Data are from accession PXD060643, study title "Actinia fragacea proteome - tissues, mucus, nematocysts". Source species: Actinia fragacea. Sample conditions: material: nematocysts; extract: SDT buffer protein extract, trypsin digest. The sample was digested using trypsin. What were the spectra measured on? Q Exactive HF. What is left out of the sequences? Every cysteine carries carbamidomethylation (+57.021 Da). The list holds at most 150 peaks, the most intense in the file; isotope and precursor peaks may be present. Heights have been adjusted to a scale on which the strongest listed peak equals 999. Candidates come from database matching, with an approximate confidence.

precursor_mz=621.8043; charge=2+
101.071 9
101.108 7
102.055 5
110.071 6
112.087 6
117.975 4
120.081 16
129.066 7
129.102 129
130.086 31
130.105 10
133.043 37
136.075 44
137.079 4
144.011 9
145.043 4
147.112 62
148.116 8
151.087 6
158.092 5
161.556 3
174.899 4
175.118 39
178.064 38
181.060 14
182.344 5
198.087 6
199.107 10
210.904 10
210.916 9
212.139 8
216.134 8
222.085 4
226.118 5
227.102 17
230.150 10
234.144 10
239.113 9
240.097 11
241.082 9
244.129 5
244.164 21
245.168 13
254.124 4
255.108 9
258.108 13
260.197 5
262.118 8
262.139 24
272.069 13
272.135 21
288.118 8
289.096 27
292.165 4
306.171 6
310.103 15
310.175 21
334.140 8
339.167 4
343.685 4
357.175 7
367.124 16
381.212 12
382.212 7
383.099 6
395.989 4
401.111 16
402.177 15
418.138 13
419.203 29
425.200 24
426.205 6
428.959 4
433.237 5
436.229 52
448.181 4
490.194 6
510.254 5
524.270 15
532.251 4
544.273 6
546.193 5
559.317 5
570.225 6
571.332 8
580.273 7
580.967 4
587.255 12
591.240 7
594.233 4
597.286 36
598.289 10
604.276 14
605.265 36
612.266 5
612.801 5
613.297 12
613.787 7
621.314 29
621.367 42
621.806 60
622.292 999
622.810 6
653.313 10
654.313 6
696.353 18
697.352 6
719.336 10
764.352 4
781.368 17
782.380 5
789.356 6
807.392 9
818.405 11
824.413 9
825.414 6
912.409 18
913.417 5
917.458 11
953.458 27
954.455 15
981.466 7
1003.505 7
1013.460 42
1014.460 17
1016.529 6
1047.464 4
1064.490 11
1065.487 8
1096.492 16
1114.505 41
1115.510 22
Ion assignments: 101.071 is Imm-Q | 101.108 is a1 | 102.055 is Imm-E | 129.102 is y1-H2O | 130.086 is y1-NH3 | 130.105 is y1-H2O isotope | 136.075 is Imm-Y | 137.079 is Imm-Y isotope | 147.112 is y1 | 148.116 is y1 isotope | 212.139 is b2-H2O | 230.150 is b2 | 244.129 is y2-H2O | 262.139 is y2 | 334.140 is internal TTM | 339.167 is internal QEV-H2O | 357.175 is internal QEV | 425.200 is y3 | 426.205 is y3 isotope | 490.194 is internal TMQE | 524.270 is y4 | 612.801 is precursor-H2O^2 | 621.806 is precursor^2 | 653.313 is y5 | 654.313 is y5 isotope | 719.336 is b6 | 781.368 is y6 | 818.405 is b7 | 912.409 is y7 | 913.417 is y7 isotope | 981.466 is b8 | 1013.460 is y8 | 1014.460 is y8 isotope | 1096.492 is b9 | 1114.505 is y9 | 1115.510 is y9 isotope
Proposed sequence: KTTMQEVYDK
Match probability: 0.99
Could also be: n/a
Modified residues: none | Elemental formula: C53H87N13O19S | Precursor mass error: -1.7 ppm | Share of listed intensity explained: 25% | Cleavages seen: 9 of 9 | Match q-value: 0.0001 | From protein: Rab GDP dissociation inhibitor (LOC116301660, A0A6P8IIN4) | Location: 164-173 | Measured neutral mass: 1241.594 Da | Order not fixed by the main ion series: none